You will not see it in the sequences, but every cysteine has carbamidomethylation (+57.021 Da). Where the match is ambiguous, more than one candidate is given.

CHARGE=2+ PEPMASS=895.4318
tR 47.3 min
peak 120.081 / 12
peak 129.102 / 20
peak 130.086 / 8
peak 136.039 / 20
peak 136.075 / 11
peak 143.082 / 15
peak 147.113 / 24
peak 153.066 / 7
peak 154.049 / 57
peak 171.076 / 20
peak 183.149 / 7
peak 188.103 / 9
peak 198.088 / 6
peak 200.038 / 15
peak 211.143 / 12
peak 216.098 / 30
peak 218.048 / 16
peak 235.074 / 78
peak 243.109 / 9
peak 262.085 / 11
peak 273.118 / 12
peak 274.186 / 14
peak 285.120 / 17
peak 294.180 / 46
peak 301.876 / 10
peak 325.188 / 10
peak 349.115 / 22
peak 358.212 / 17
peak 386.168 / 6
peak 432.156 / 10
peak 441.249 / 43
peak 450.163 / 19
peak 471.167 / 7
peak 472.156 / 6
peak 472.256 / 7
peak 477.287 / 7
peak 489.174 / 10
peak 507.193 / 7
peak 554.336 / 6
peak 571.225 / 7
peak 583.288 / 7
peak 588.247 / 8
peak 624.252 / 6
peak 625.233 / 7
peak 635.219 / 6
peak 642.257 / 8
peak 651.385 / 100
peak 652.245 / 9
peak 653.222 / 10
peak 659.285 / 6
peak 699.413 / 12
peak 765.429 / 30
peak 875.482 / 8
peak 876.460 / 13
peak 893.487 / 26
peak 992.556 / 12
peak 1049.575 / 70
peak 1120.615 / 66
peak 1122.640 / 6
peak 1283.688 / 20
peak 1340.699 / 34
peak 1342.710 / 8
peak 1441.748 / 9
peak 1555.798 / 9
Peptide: SM[Oxidation]NTGYAGVQNPLFFK
Chance of being right: 99%
Intensity explained: 77% | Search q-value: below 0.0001 | Precursor neutral mass: 1788.849 Da
Fragment assignments: immonium F = 120.081, y1-H2O = 129.102, y1-NH3 = 130.086, immonium Y = 136.075, y1 = 147.113, b2-CH4SO = 171.076, internal PL-CO = 183.149, internal NT-CO = 188.103, internal NT-H2O = 198.088, internal PL = 211.143, internal NT = 216.098, b2 = 235.074, internal QN = 243.109, internal M[Oxidation]N = 262.085, internal NTG = 273.118, b3-CH4SO = 285.120, y2 = 294.180, internal NPL = 325.188, b3 = 349.115, internal PLF = 358.212, b4-CH4SO = 386.168, b4-H2O = 432.156, y3 = 441.249, b4 = 450.163, internal NPLF = 472.256, b5-H2O = 489.174, y4 = 554.336, y5 = 651.385, b6-H2O = 652.245, b6-NH3 = 653.222, y6 = 765.429, y7-NH3 = 876.460, y7 = 893.487, y8 = 992.556, y9 = 1049.575, y10 = 1120.615, y11 = 1283.688, y12 = 1340.699, y13 = 1441.748, y14 = 1555.798

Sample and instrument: Enzyme: trypsin. Precursors were fragmented using HCD; instrument: Q Exactive.